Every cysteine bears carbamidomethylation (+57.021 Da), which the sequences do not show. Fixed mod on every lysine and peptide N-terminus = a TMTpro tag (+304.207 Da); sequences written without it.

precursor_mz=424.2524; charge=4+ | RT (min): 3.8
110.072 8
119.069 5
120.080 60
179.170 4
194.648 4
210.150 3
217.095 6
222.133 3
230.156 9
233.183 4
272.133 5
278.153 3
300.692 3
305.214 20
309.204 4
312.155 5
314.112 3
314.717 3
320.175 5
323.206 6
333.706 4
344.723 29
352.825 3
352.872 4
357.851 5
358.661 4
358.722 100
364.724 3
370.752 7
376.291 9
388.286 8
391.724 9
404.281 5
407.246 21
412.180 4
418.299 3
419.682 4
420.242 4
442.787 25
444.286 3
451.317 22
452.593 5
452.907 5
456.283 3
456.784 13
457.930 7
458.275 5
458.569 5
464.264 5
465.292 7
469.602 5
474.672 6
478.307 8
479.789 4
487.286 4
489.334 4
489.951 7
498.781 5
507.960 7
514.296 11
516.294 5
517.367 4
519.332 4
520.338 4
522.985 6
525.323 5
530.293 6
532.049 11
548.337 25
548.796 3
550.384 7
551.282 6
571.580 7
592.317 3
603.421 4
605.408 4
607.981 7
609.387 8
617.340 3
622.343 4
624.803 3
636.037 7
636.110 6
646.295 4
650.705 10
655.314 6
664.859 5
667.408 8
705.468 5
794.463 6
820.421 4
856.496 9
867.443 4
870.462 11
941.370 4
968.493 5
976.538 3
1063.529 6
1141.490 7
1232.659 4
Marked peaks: Imm-F (120.080); tag ion (305.214); int PVD (312.155); b3++ (323.206); b4++ (358.722); y4++ (391.724); b5++ (407.246); y1 (451.317); b6++ (456.784); b7++ (514.296); y7-H2O++ (516.294); y2 (520.338); y9++ (617.340); b9++ (622.343); y3 (667.408)
Proposed peptide: RPSAPVDFS(-18.01)K
P(correct): 90%
Chemical formula: C65[13C]14H126N16[15N]4O20 | Theoretical neutral mass: 1692.9808 Da | Error: -0.2 ppm | Bond coverage: 8 of 9 | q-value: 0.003 | Protein: LRP chaperone MESD (MESD, Q14696) | Position in protein: 86-95 | Measured neutral mass: 1692.980 Da | Order not shown by the fragments: P2-S3

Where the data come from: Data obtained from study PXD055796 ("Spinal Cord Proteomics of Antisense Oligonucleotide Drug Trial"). In terms of species, the sample is from Homo sapiens. Urea lysis, LysC/trypsin digestion, HLB desalting, TMT labelling with a pooled internal standard per batch, high-pH reversed-phase offline fractionation, nano C18 180-min gradient, data-dependent HCD MS/MS on Orbitrap Astral. Digest: trypsin. Precursors were fragmented using HCD; instrument: Orbitrap Astral.